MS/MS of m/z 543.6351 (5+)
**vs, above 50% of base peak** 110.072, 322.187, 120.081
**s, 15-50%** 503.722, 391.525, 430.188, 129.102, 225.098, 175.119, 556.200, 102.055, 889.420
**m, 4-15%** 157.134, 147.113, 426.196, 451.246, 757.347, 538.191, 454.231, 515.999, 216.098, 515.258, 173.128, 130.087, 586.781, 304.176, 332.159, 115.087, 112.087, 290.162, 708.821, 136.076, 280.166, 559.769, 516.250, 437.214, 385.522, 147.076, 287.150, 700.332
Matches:
- HSSEDFRFPPEDFRHS(ph)PEDFR (very strong, 99%)
PTMs: phosphorylation on S16
Calculated monoisotopic mass: 2713.1347 Da
Bonds covered: 8 of 20
Order taken from the database: H1-S2, S3-D5, F6-R7, P9-S16, P17-E18
Assignments:
Imm-E	102.055
Imm-H	110.072
Imm-R-NH3	112.087
Imm-F	120.081
y1	175.119
b2	225.098
y2-H2O	304.176
y2	322.187
y5^2+	332.159
b7^2+	430.188
y3	437.214
internal FRF	451.246
b8^2+	503.722
b5-H2O	538.191
b5	556.200
y9-H3PO4^2+	586.781
y11-H3PO4^2+	708.821
y12-H3PO4^2+	757.347

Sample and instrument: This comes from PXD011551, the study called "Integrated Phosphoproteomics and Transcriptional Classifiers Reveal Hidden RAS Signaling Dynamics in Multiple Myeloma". This sample is of Homo sapiens origin. The digesting enzyme was trypsin. Spectra from Q Exactive Plus, fragmentation method HCD.